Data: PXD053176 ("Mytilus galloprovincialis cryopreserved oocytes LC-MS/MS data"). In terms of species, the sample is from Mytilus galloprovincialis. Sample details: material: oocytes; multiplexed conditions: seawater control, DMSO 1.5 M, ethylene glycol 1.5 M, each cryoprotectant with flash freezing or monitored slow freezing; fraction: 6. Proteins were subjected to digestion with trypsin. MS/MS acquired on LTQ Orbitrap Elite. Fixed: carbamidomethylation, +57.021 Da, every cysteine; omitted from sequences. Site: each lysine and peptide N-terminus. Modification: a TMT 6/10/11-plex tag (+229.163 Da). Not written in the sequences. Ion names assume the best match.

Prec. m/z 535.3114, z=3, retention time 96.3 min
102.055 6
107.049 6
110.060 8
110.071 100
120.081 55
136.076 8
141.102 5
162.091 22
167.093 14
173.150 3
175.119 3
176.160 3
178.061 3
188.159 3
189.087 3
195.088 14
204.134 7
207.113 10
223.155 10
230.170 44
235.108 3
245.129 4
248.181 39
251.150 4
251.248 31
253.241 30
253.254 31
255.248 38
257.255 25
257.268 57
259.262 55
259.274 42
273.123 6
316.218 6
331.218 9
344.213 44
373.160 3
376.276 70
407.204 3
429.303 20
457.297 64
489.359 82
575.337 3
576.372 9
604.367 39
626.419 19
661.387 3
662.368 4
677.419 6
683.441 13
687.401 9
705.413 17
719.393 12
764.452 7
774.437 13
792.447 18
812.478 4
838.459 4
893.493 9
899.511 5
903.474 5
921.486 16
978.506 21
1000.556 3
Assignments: 376.28 [y1 +K], 489.36 [y2 +L], 626.42 [y3 +H], 683.44 [y4 +G], 812.48 [y5 +E], 899.51 [y6 +S], 1000.56 [y7 +T], 344.21 [b1 +N], 457.30 [b2 +L], 604.37 [b3 +F], 705.41 [b4 +T], 792.45 [b5 +S], 921.49 [b6 +E], 978.51 [b7 +G], 687.40 [b4-18], 774.44 [b5-18], 903.47 [b6-18], 316.22 [a1], 429.30 [a2], 576.37 [a3], 677.42 [a4], 764.45 [a5], 893.49 [a6], 167.09 [int(GH-28)], 189.09 [int(TS)], 195.09 [int(GH)], 223.16 [int(HL-28)], 251.15 [int(HL)], 102.06 [E immonium], 110.07 [H immonium], 120.08 [F immonium], 230.17 [whole tag]
Assignment: NLFTSEGHLK (near certain)
Modified residues: only the fixed ones
Formula: C67[13C]8H120N16[15N]2O20
Explained intensity: 61%
Cleavages seen: 9 of 9
Species: Mytilus galloprovincialis
Stretches of unproven order: none